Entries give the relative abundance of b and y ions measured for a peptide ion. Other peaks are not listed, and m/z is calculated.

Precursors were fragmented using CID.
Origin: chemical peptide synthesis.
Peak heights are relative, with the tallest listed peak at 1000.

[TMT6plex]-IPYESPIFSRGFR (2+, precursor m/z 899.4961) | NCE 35
343.254  633 <b(1)>
379.209  51 <y(3)>
440.307  20 <b(2)>
490.277  20 <y(8)^2+>
533.793  82 <y(9)^2+>
535.310  41 <y(4)>
598.315  20 <y(10)^2+>
603.370  61 <b(3)>
622.342  31 <y(5)>
679.846  31 <y(11)^2+>
710.395  61 <b(10)^2+>
728.373  1000 <y(12)^2+>
732.413  541 <b(4)>
738.906  31 <b(11)^2+>
769.410  51 <y(6)>
812.440  224 <b(12)^2+>
819.445  153 <b(5)>
882.494  265 <y(7)>
916.498  10 <b(6)>
979.547  92 <y(8)>
1029.582  41 <b(7)>
1066.579  428 <y(9)>
1176.650  51 <b(8)>
1195.622  41 <y(10)>
1263.682  20 <b(9)>
1358.685  10 <y(11)>
1419.783  71 <b(10)>
1455.738  959 <y(12)>
1623.873  173 <b(12)>

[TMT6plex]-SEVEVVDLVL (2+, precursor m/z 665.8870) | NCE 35
872.493  500 <b(6)>
987.520  1000 <b(7)>
1100.604  1000 <b(8)>

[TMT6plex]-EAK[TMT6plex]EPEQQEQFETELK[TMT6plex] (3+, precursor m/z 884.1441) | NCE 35
359.213  177 <b(1)>
360.229  35 <y(4)^2+>
376.276  447 <y(1)>
394.258  94 <b(3)^2+>
430.250  59 <b(2)>
458.779  612 <b(4)^2+>
489.360  659 <y(2)>
507.305  94 <b(5)^2+>
562.313  24 <y(7)^2+>
571.827  718 <b(6)^2+>
618.402  388 <y(3)>
635.856  388 <b(7)^2+>
690.864  71 <y(9)^2+>
699.885  577 <b(8)^2+>
719.450  941 <y(4)>
764.406  965 <b(9)^2+>
787.508  153 <b(3)>
819.415  35 <y(11)^2+>
828.436  1000 <b(10)^2+>
848.493  741 <y(5)>
867.941  12 <y(12)^2+>
901.970  635 <b(11)^2+>
916.550  482 <b(4)>
966.491  600 <b(12)^2+>
995.561  871 <y(6)>
1017.015  153 <b(13)^2+>
1081.536  741 <b(14)^2+>
1111.091  129 <y(14)^2+>
1123.620  353 <y(7)>
1138.078  482 <b(15)^2+>
1142.646  200 <b(6)>
1146.610  353 <y(15)^2+>
1252.662  259 <y(8)>
1270.704  141 <b(7)>
1380.721  106 <y(9)>
1398.763  59 <b(8)>
1508.779  94 <y(10)>
1527.806  82 <b(9)>
1637.822  12 <y(11)>
1655.864  24 <b(10)>
1734.875  188 <y(12)>
1863.917  24 <y(13)>
1931.975  12 <b(12)>

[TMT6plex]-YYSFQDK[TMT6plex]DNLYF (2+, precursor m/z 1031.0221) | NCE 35
393.234  150 <b(1)>
556.277  140 <y(4)>
643.329  110 <b(3)>
695.874  100 <b(7)^2+>
753.377  1000 <y(10)^2+>
790.397  80 <b(4)>
810.409  570 <b(9)^2+>
866.951  910 <b(10)^2+>
918.456  150 <b(5)>
948.483  890 <b(11)^2+>
1033.483  210 <b(6)>
1143.588  100 <y(7)>
1271.647  40 <y(8)>
1390.741  20 <b(7)>
1418.715  70 <y(9)>
1505.768  140 <b(8)>
1668.811  130 <y(11)>

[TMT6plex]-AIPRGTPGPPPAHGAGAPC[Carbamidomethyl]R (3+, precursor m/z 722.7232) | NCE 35
301.207  250 <b(1)>
413.261  375 <b(6)^2+>
414.291  375 <b(2)>
432.202  188 <y(3)>
448.711  62 <y(9)^2+>
461.787  62 <b(7)^2+>
490.298  438 <b(8)^2+>
497.238  125 <y(10)^2+>
503.239  125 <y(4)>
538.824  438 <b(9)^2+>
545.764  625 <y(11)^2+>
560.261  250 <y(5)>
587.351  875 <b(10)^2+>
594.291  688 <y(12)^2+>
622.801  250 <y(13)^2+>
631.298  250 <y(6)>
635.877  188 <b(11)^2+>
667.445  312 <b(4)>
671.396  1000 <b(12)^2+>
688.320  812 <y(7)>
739.925  625 <b(13)^2+>
768.436  312 <b(14)^2+>
803.954  312 <b(15)^2+>
825.378  688 <y(8)>
828.413  62 <y(17)^2+>
832.465  250 <b(16)^2+>
867.984  438 <b(17)^2+>
876.939  688 <y(18)^2+>
896.416  250 <y(9)>
916.510  62 <b(18)^2+>
922.567  62 <b(7)>
933.481  312 <y(19)^2+>
979.589  375 <b(8)>
993.468  500 <y(10)>
996.525  562 <b(19)^2+>
1090.521  375 <y(11)>
1187.574  188 <y(12)>
1244.595  62 <y(13)>
1341.648  125 <y(14)>

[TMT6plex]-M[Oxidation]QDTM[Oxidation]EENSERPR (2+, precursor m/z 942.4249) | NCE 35
428.273  428 <y(3)>
557.315  286 <y(4)>
620.291  1000 <b(3)>
758.390  428 <y(6)>
855.369  143 <b(12)^2+>
868.374  286 <b(5)>
887.433  286 <y(7)>
1126.459  143 <b(7)>
1264.559  857 <y(10)>
1456.577  143 <b(10)>

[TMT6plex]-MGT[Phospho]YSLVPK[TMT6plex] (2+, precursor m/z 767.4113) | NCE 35
343.244  10 <y(4)^2+>
361.211  30 <b(1)>
376.276  130 <y(1)>
418.232  30 <b(2)>
473.328  1000 <y(2)>
558.799  10 <y(7)^2+>
572.397  140 <y(3)>
599.246  40 <b(3)>
685.481  110 <y(4)>
772.513  30 <y(5)>
849.342  40 <b(5)>
935.576  500 <y(6)>
962.426  40 <b(6)>
1061.494  400 <b(7)>
1158.547  30 <b(8)>

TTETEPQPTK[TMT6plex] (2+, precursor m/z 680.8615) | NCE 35
332.145  30 <b(3)>
376.276  30 <y(1)>
400.247  130 <y(5)^2+>
433.193  20 <b(4)>
477.323  10 <y(2)>
515.293  10 <y(7)^2+>
562.235  210 <b(5)>
574.376  330 <y(3)>
579.814  40 <y(8)^2+>
702.435  20 <y(4)>
787.347  90 <b(7)>
799.488  1000 <y(5)>
928.530  30 <y(6)>
985.447  20 <b(9)>
1029.578  30 <y(7)>

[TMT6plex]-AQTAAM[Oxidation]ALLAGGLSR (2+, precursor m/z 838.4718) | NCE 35
301.207  689 <b(1)>
337.203  52 <y(7)^2+>
375.235  52 <y(3)>
429.266  655 <b(2)>
432.257  138 <y(4)>
489.278  569 <y(5)>
502.781  86 <y(10)^2+>
530.314  621 <b(3)>
538.300  17 <y(11)^2+>
560.315  638 <y(6)>
573.819  86 <y(12)^2+>
601.351  621 <b(4)>
672.388  1000 <b(5)>
673.399  965 <y(7)>
688.372  103 <y(14)^2+>
786.483  466 <y(8)>
819.423  535 <b(6)>
857.520  569 <y(9)>
890.460  207 <b(7)>
1003.544  448 <b(8)>
1004.556  345 <y(10)>
1075.593  448 <y(11)>
1116.628  379 <b(9)>
1146.630  345 <y(12)>
1187.666  414 <b(10)>
1244.687  190 <b(11)>
1247.678  328 <y(13)>
1301.708  52 <b(12)>
1375.736  328 <y(14)>
1414.793  103 <b(13)>
1501.825  362 <b(14)>

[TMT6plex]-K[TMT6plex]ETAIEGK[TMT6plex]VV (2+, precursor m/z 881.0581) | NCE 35
565.845  40 <b(6)^2+>
574.413  30 <y(3)>
587.428  130 <b(1)>
594.355  30 <b(7)^2+>
631.434  290 <y(4)>
716.471  120 <b(2)>
760.477  140 <y(5)>
772.984  930 <b(8)^2+>
817.518  390 <b(3)>
822.519  1000 <b(9)^2+>
873.561  40 <y(6)>
888.555  80 <b(4)>
944.598  70 <y(7)>
1001.640  120 <b(5)>
1045.646  130 <y(8)>
1130.682  300 <b(6)>
1174.688  140 <y(9)>
1187.704  20 <b(7)>

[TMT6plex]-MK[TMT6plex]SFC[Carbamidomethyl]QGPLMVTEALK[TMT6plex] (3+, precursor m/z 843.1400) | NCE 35
359.738  20 <b(2)^2+>
376.276  260 <y(1)>
403.254  10 <b(3)^2+>
476.788  30 <b(4)^2+>
489.360  170 <y(2)>
556.803  60 <b(5)^2+>
560.397  250 <y(3)>
615.870  30 <y(9)^2+>
620.833  210 <b(6)^2+>
644.381  20 <y(10)^2+>
649.344  310 <b(7)^2+>
689.440  220 <y(4)>
697.870  90 <b(8)^2+>
708.410  70 <y(11)^2+>
718.469  30 <b(2)>
754.412  1000 <b(9)^2+>
788.425  20 <y(12)^2+>
790.487  590 <y(5)>
805.501  190 <b(3)>
819.932  770 <b(10)^2+>
861.960  20 <y(13)^2+>
869.466  540 <b(11)^2+>
889.556  350 <y(6)>
919.990  210 <b(12)^2+>
952.569  40 <b(4)>
984.511  250 <b(13)^2+>
1020.030  200 <b(14)^2+>
1020.596  370 <y(7)>
1076.572  150 <b(15)^2+>
1084.105  60 <y(15)^2+>
1112.600  30 <b(5)>
1133.680  30 <y(8)>
1230.733  60 <y(9)>
1240.658  50 <b(6)>
1287.754  60 <y(10)>
1297.680  70 <b(7)>
1507.817  10 <b(9)>

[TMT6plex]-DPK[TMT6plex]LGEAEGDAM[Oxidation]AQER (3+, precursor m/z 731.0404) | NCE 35
304.162  10 <y(2)>
345.197  698 <b(1)>
400.258  42 <b(3)^2+>
432.220  21 <y(3)>
456.800  94 <b(4)^2+>
485.310  73 <b(5)^2+>
503.257  52 <y(4)>
549.832  406 <b(6)^2+>
585.350  229 <b(7)^2+>
650.293  594 <y(5)>
678.382  125 <b(9)^2+>
696.807  21 <y(13)^2+>
721.330  302 <y(6)>
735.896  500 <b(10)^2+>
771.414  219 <b(11)^2+>
836.357  42 <y(7)>
844.932  146 <b(12)^2+>
875.436  21 <y(14)^2+>
880.451  62 <b(13)^2+>
893.378  302 <y(8)>
912.592  73 <b(4)>
923.962  1000 <y(15)^2+>
944.480  52 <b(14)^2+>
969.613  21 <b(5)>
1009.001  104 <b(15)^2+>
1022.421  42 <y(9)>
1093.458  104 <y(10)>
1169.693  10 <b(7)>
1279.522  42 <y(12)>
1392.606  10 <y(13)>

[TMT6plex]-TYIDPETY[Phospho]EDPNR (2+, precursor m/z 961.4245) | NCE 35
331.218  20 <b(1)>
386.215  330 <y(3)>
494.281  60 <b(2)>
501.242  30 <y(4)>
607.365  80 <b(3)>
722.392  1000 <b(4)>
819.445  10 <b(5)>
873.314  30 <y(6)>
948.488  30 <b(6)>
974.362  30 <y(7)>
1103.404  50 <y(8)>
1200.457  670 <y(9)>
1315.484  50 <y(10)>
1421.608  20 <b(9)>
1428.568  20 <y(11)>
1536.634  200 <b(10)>
1591.631  20 <y(12)>
1747.730  20 <b(12)>